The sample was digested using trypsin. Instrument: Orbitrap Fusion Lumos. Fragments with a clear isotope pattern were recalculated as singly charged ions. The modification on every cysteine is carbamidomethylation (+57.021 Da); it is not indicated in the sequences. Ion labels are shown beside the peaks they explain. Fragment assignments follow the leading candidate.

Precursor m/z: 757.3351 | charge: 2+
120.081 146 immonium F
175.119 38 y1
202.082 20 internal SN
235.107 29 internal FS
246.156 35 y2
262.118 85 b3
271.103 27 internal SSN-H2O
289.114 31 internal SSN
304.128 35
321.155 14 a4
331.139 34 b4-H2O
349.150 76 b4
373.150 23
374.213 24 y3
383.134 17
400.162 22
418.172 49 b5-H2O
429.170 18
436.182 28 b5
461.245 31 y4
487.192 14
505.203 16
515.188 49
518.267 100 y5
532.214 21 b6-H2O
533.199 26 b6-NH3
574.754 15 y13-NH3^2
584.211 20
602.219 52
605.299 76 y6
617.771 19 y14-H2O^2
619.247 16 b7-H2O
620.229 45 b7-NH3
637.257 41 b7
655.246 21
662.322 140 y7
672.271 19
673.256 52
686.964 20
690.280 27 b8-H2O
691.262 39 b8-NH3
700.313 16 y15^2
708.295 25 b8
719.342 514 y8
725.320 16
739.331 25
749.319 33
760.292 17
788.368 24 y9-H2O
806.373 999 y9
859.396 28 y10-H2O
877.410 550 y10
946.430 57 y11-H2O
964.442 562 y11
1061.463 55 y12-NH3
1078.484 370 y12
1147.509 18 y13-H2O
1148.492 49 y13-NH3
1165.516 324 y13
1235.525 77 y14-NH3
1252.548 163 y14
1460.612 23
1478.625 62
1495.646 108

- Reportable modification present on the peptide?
  No modification to report.

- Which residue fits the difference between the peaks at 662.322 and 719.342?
  Gap of 57.020 observed, consistent with residue mass 57.021 for glycine (G).

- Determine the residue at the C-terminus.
  Arginine (R)

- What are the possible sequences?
  GGFSSNSASGGSGSQAR (prob. 99%)

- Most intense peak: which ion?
  The ion at m/z 806.373 is y9, corresponding to the last 9 residues (SGGSGSQAR), charge 1+.

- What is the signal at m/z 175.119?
  The ion y1 gives the peak at m/z 175.119; it corresponds to the last residue (R), charge 1+.